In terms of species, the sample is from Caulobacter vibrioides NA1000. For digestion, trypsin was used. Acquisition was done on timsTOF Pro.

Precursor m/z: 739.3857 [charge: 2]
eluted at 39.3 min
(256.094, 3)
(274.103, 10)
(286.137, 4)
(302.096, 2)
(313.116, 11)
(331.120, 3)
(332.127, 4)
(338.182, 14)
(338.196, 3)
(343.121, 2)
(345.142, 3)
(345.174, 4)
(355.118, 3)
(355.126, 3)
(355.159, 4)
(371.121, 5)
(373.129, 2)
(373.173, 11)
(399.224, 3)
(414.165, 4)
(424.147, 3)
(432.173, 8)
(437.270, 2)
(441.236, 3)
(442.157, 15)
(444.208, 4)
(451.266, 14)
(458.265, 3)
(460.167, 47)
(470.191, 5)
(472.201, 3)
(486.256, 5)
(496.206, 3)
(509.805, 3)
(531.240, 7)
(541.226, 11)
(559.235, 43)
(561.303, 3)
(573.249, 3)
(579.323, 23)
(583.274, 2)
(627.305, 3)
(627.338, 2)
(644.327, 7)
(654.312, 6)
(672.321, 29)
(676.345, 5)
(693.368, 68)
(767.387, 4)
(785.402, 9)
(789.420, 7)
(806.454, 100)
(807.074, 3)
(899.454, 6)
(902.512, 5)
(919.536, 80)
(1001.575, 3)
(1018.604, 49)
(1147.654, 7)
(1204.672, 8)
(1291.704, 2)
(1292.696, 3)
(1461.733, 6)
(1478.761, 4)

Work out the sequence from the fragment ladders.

The 2+ precursor at m/z 739.3857 corresponds to a neutral mass of 1476.757 Da.

Beginning at water plus a proton (19.018), read the y ions from the C-terminus:
y2 338.182: +319.164 = a gap that could be R + Y
y3 451.266: +113.084 = L/I
y4 579.323: +128.057 = Q
y5 693.368: +114.045 = N
y6 806.454: +113.086 = L/I
y7 919.536: +113.082 = L/I
y8 1018.604: +99.068 = V
y9 1147.654: +129.050 = E
y10 1204.672: +57.018 = G
y11 1291.704: +87.032 = S
Last y ion to whole peptide (MH+): 186.06 = a gap that could be W, or A + D, or E + G

In the b series, reading runs from the N-terminus and begins at a proton (1.007):
b(n) 274.103: +273.096 = a gap that could be C(+57.02) + L/I, or S + W
b(n) 460.167: +186.064 = a gap that could be W, or A + D, or E + G
b(n) 559.235: +99.068 = V
b(n) 672.321: +113.086 = L/I
b(n) 785.402: +113.081 = L/I
b(n) 899.454: +114.052 = N

Partial sequence: [186.06 Da]SGEVLLNQL[319.164 Da]. Each L may be isoleucine.

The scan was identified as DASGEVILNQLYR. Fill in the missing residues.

186.06 = DA (calculated 186.064)
319.164 = YR (calculated 319.164)
Whole peptide: calculated 1476.757 Da, measured 1476.757.

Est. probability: 0.99
Labelled peaks: 338.18: y2, 451.27: y3, 579.32: y4, 693.37: y5, 806.45: y6, 919.54: y7, 1018.60: y8, 509.81: y8²⁺, 1147.65: y9, 1204.67: y10, 1291.70: y11, 274.10: b3, 460.17: b5, 559.24: b6, 672.32: b7, 785.40: b8, 899.45: b9, 676.35: y5-NH3, 789.42: y6-NH3, 902.51: y7-NH3, 1001.58: y8-NH3, 256.09: b3-H2O, 313.12: b4-H2O, 442.16: b5-H2O, 541.23: b6-H2O, 654.31: b7-H2O, 767.39: b8-H2O, 432.17: a5, 531.24: a6, 644.33: a7, 286.14: internal GEV, 345.14: internal ASGE, 373.17: internal SGEV, 399.22: internal GEVI, 1292.70: y11 isotope